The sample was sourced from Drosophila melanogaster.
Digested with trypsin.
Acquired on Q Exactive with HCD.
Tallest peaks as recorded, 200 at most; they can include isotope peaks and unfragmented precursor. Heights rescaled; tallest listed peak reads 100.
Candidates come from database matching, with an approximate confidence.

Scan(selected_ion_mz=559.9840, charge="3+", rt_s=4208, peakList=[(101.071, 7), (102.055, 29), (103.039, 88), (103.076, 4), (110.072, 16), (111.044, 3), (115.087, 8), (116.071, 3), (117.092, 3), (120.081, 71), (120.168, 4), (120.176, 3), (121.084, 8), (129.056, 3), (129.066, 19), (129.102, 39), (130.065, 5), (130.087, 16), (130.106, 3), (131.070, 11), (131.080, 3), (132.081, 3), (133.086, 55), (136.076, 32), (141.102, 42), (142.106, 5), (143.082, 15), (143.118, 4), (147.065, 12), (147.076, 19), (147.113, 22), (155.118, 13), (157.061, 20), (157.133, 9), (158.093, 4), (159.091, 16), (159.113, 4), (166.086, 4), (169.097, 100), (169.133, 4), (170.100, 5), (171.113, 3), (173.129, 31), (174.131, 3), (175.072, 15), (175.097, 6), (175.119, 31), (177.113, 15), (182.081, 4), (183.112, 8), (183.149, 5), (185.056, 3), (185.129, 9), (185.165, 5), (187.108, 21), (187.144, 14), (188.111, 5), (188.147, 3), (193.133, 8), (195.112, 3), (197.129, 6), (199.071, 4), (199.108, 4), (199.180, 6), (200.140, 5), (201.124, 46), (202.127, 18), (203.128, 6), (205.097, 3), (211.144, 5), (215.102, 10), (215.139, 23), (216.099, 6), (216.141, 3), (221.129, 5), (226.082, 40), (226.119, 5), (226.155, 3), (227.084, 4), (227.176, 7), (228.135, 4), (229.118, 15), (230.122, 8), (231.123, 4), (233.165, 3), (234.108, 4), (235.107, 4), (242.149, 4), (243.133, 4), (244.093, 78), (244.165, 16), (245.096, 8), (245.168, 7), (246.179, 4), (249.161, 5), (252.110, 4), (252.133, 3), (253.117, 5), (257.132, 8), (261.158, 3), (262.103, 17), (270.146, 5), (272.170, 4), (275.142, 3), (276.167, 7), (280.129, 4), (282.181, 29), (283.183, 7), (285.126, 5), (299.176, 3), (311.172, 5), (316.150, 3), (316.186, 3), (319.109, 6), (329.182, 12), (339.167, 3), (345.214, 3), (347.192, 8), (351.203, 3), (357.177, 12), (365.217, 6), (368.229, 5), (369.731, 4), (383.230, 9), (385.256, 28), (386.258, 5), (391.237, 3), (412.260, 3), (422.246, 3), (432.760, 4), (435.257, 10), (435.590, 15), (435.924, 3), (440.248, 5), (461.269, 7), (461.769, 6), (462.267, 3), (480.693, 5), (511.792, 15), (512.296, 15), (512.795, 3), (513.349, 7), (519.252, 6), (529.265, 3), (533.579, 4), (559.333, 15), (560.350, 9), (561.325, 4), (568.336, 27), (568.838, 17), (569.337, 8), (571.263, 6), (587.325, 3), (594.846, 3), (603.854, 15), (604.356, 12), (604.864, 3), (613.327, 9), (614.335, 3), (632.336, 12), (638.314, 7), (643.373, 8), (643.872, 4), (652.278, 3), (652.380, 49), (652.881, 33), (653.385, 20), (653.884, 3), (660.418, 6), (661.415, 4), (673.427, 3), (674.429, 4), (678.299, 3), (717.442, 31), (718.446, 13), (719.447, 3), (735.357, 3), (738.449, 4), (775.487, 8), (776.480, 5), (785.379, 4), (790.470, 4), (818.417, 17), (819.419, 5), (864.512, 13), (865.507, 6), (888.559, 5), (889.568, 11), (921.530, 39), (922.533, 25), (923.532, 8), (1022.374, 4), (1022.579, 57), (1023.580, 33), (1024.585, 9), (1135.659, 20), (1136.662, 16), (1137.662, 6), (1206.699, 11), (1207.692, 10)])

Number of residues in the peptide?
Residue count: 16.

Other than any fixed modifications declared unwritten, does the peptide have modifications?
No modification to report.

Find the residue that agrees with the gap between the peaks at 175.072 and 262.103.
The step is 87.031; serine (S) has residue mass 87.032 and matches it.

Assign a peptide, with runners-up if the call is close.
SSSIPALTGFGFKPIR [high, 99%]

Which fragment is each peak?
  175.119 y1
  385.256 y3
  193.133 y3^2
  513.349 y4
  660.418 y5
  717.442 y6
  864.512 y7
  432.760 y7^2
  921.530 y8
  461.269 y8^2
  1022.579 y9
  511.792 y9^2
  1135.659 y10
  568.336 y10^2
  1206.699 y11
  603.854 y11^2
  652.380 y12^2
  175.072 b2
  262.103 b3
  158.093 y1-NH3
  368.229 y3-NH3
  594.846 y11-H2O^2
  643.373 y12-H2O^2
  157.061 b2-H2O
  244.093 b3-H2O
  357.177 b4-H2O
  147.076 a2
  234.108 a3
  282.181 IPA internal
  383.230 PALT internal
  440.248 PALTG internal
  120.081 F immonium
  121.084 F immonium M+1
  245.096 b3-H2O M+1
  283.183 IPA internal M+1
  386.258 y3 M+1
  461.769 y8^2 M+1
  462.267 y8^2 M+2
  512.296 y9^2 M+1
  512.795 y9^2 M+2
  568.838 y10^2 M+1
  569.337 y10^2 M+2
  604.356 y11^2 M+1
  604.864 y11^2 M+2
  643.872 y12-H2O^2 M+1
  652.881 y12^2 M+1
  653.385 y12^2 M+2
  653.884 y12^2 M+3
  661.415 y5 M+1
  718.446 y6 M+1
  719.447 y6 M+2
  922.533 y8 M+1
  923.532 y8 M+2
  1023.580 y9 M+1
  1024.585 y9 M+2
  1136.662 y10 M+1
  1137.662 y10 M+2
  1207.692 y11 M+1

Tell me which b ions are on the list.
b2 and b3.

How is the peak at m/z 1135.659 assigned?
m/z 1135.659 corresponds to y10, i.e. the last 10 residues (LTGFGFKPIR), charge 1+.

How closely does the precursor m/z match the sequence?
The expected m/z is 559.9823, making the error +3.1 ppm.

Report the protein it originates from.
Short stop, isoform H (shot, A1Z9J3), residues 8744 to 8759.